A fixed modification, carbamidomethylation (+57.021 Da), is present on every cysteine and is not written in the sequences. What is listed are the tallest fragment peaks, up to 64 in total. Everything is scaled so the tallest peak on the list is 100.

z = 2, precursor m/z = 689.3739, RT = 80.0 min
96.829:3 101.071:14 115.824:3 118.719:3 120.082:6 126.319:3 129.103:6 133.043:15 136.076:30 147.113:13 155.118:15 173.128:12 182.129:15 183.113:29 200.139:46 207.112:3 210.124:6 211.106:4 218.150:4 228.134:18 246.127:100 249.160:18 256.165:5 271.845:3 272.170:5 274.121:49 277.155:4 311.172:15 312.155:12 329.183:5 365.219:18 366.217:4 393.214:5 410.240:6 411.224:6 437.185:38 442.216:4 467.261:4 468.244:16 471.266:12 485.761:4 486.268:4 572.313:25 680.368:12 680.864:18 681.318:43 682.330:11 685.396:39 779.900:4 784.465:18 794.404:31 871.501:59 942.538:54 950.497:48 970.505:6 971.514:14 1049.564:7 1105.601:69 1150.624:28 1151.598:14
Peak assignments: 101.071 is a1 | 120.082 is Imm-F | 129.103 is y1-H2O | 147.113 is y1 | 200.139 is a2 | 210.124 is b2-H2O | 211.106 is b2-NH3 | 218.150 is y2 | 228.134 is b2 | 256.165 is VGV internal | 311.172 is b3-H2O | 312.155 is b3-NH3 | 329.183 is b3 | 365.219 is y3 | 410.240 is b4-H2O | 411.224 is b4-NH3 | 467.261 is b5-H2O | 468.244 is b5-NH3 | 680.368 is parent-H2O^2 | 680.864 is parent-NH3^2 | 681.318 is y7 | 794.404 is y8 | 950.497 is y10 | 1049.564 is y11
Shortlist:
- QVTVGVIGSGDFAK: 0.99
Chemical formula: C61H100N16O20
Theoretical neutral mass: 1376.7300 Da
Mass error: +2.4 ppm
Matched intensity: 34%
Cleavages seen: 8 of 13
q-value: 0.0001
Source protein: Metalloreductase STEAP2 (Steap2, Q8BWB6)
Location: 29-42
Measured neutral mass: 1376.733 Da
Order not shown by the fragments: Q1-V2, G5-V6, G8-D11
Likely interfering peptide: CLYASVLTAQPR [z=2] - 272.170 is y2 | 274.121 is b2 | 437.185 is b3 | 471.266 is y4 | 572.313 is y5 | 685.396 is y6 | 784.465 is y7 | 871.501 is y8 | 942.538 is y9 | 1105.601 is y10

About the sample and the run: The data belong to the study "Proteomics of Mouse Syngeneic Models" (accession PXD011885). The sample comes from Mus musculus. Sample conditions: strain: 4T1; tumor type: breast cancer; extract: membrane-enriched fraction. The enzyme used for digestion was trypsin. The instrument was Q Exactive, and the fragmentation method was HCD.